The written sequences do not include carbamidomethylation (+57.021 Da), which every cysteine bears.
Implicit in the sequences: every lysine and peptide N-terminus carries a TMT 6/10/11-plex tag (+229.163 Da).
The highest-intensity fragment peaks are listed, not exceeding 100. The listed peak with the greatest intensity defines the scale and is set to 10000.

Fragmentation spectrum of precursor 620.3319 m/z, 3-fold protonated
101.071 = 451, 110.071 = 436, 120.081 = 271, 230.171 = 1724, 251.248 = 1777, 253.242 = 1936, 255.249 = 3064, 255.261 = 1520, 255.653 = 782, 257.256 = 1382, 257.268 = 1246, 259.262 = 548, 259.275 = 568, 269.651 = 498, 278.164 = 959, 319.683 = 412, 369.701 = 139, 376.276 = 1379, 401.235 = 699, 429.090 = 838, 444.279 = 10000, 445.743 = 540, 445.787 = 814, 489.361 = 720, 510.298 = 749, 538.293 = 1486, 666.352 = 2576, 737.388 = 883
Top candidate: NGHQAFNEDQLK
Confidence in the match: firm, 99%
Competing matches: none found
Mods: only the fixed ones; Bond coverage: 6 of 11; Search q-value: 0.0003; Stretches of unproven order: N1-G2, F6-Q10
Peak annotations: imm. Q (101.071), imm. H (110.071), imm. F (120.081), intact tag (230.171), b3^2 (269.651), y1 (376.276), b2 (401.235), y2 (489.361), a3 (510.298), b3 (538.293), b4 (666.352), b5 (737.388)

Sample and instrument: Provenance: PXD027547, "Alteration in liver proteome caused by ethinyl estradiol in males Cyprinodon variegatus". Taxon: Cyprinodon variegatus. Conditions of this sample: run type: fraction series; material: liver; sex: male; TMT mix: 5 ethinyl estradiol 100 ng/L pools and 5 solvent control (DMSO) pools; time: 7 days exposure. Protein cleavage by trypsin. The mass spectrometer used for acquisition was LTQ Orbitrap Elite.